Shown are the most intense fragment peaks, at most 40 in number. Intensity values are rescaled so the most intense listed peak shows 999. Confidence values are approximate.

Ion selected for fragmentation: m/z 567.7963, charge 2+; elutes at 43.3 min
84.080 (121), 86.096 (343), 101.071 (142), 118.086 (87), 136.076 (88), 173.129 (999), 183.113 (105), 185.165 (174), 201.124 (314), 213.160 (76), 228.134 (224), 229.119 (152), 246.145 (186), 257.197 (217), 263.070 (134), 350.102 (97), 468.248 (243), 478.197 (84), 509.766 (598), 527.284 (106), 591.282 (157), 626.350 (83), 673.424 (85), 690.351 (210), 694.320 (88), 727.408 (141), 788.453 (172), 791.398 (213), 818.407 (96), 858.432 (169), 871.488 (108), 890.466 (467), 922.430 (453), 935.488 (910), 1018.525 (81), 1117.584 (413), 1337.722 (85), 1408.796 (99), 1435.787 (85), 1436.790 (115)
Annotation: 86.10 (L/I immonium), 185.17 (a(2)), 213.16 (b(2)), 694.32 (y(6)), 858.43 (y(8)-CH4SO), 922.43 (y(8))
Match: VIDIERTAAM(ox) (confidence 45%) / ELRYGAQAQV (confidence 15%) / another sequence or form (confidence 40%)
The evidence is split between these peptides.
Precursor neutral mass: 1133.578 Da
Probably co-isolated: TVM(ox)DSKIVQV/2 at m/z 568.31, with 118.09 (y(1)), 201.12 (b(2)), 246.15 (y(2)), 673.42 (y(6)), 788.45 (y(7)), 791.40 (b(7)), 890.47 (b(8)), 935.49 (y(8)), 1018.53 (b(9))

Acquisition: Taxon: Homo sapiens. The sample: run type: fraction series; strain: SK-N-MC expressing HLA-A*02:01; material: cells; health: Ewing sarcoma; treatment: untreated; extract: HLA class I peptides (bb7.2 immunoprecipitation); fraction: 9. No enzymatic digestion preceded the measurement of these peptides. Spectra were acquired on Orbitrap Fusion.